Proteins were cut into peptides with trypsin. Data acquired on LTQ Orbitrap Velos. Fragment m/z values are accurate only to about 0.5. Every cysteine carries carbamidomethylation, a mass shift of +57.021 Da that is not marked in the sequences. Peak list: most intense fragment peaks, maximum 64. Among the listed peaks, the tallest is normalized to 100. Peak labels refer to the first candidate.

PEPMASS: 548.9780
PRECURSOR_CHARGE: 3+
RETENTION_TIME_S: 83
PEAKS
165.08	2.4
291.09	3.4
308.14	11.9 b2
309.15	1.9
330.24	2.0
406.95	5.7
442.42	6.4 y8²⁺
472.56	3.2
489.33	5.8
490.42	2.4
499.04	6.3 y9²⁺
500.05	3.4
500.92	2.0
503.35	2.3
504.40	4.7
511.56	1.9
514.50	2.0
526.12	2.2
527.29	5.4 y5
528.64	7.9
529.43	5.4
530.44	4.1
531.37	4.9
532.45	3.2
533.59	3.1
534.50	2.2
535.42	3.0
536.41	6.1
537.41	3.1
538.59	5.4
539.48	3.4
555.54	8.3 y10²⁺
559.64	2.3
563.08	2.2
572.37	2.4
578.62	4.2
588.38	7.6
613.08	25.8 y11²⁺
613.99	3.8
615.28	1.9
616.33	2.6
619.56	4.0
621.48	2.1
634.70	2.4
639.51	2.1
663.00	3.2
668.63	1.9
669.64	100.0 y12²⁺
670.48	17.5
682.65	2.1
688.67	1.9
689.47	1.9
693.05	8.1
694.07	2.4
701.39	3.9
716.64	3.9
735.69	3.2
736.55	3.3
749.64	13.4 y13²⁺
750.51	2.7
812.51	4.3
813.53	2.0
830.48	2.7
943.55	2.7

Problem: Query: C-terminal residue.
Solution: Residue: arginine (R).

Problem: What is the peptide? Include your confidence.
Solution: FCLDLLSLRPAAIR (secure, 99%)

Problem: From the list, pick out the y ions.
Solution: y5, y8, y9, y10, y11, y12 and y13.

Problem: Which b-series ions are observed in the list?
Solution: b2.

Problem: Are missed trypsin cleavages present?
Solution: None were missed.